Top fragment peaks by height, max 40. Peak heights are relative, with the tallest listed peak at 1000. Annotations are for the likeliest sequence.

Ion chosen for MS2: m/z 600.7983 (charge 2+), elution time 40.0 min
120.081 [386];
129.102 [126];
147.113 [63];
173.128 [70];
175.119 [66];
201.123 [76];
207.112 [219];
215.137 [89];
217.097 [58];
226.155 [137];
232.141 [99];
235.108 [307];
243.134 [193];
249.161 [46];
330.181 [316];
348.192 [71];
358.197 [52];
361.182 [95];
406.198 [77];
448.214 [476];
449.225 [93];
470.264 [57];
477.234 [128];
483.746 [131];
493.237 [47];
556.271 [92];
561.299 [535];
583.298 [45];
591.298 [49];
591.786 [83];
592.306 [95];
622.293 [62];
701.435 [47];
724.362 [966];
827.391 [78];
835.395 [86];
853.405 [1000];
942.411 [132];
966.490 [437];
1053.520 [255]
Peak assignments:
175.12	y1 +R
232.14	y2 +G
361.18	y3 +E
448.21	y4 +S
561.30	y5 +L
724.36	y6 +Y
853.41	y7 +E
966.49	y8 +I
483.75	y8^2
1053.52	y9 +S
235.11	b2 +FS
348.19	b3 +I
477.23	b4 +E
835.40	y7-H2O
217.10	b2-H2O
330.18	b3-H2O
622.29	b5-H2O
207.11	a2
173.13	int(SI-CO)
201.12	int(SI)
215.14	int(IE-CO)
243.13	int(IE)
406.20	int(IEY)
120.08	F immonium
Likeliest peptide: FSIEYLSEGR
Certainty: almost certain
Calculated monoisotopic mass: 1199.5823 Da | Share of listed intensity explained: 83% | Observed mass: 1199.582 Da

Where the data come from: Recorded for this sample: run type: standard. Frag. method: HCD. These are synthetic peptides, not a digest.